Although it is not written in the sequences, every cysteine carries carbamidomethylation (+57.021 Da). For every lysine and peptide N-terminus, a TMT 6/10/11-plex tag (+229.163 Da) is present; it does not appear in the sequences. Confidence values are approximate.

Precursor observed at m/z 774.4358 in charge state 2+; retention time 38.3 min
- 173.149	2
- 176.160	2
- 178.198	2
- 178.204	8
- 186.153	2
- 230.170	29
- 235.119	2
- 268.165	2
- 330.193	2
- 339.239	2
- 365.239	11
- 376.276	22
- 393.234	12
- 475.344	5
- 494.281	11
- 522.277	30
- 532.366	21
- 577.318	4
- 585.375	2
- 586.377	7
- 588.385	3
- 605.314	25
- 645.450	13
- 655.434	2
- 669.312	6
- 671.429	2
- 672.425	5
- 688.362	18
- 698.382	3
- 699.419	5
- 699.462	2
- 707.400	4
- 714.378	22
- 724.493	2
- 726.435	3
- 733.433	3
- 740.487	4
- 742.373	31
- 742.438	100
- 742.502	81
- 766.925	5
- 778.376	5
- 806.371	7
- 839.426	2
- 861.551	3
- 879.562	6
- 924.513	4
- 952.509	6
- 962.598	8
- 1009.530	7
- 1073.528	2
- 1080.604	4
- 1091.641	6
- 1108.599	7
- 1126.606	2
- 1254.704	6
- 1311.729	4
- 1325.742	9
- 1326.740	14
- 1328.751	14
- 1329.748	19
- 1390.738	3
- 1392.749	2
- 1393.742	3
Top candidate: YEM[+15.9949]HPLGVK (confident, 99%)
Mods: oxidation on M3; Elemental formula: C65[13C]8H116N14[15N]2O18S; Mass error: -0.8 ppm; Share of listed intensity explained: 69%; Bonds covered: 8 of 8; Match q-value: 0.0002; From protein: D-beta-hydroxybutyrate dehydrogenase, mitochondrial (Bdh1, Q80XN0); Position in protein: 224-232; Observed mass: 1546.857 Da; Residues the ladder does not order: none
What each peak is:
ion	m/z
tag ion	230.170
int. PLG	268.165
a1	365.239
y1	376.276
b1	393.234
y2	475.344
a2	494.281
b2	522.277
y3	532.366
b3-64	605.314
y4	645.450
b3	669.312
b4-64	742.373
parent-64(2+)	742.438
y5	742.502
a4	778.376
b4	806.371
b5-64	839.426
y6	879.562
b6-64	952.509
y7-64	962.598
b7-64	1009.530
b7	1073.528
y8-64	1091.641
b8-64	1108.599

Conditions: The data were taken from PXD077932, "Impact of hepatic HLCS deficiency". Species sampled: Mus musculus. Recorded for this sample: run type: fraction series; material: liver; genotype: Hlcs floxed; time: 24 h fasted; tmt mix: eGFP-injected control and iCre-injected Hlcs liver knockout; fraction: 4. Proteins were cut into peptides with trypsin. Fragmentation was carried out by HCD, with Orbitrap Fusion Lumos as the instrument.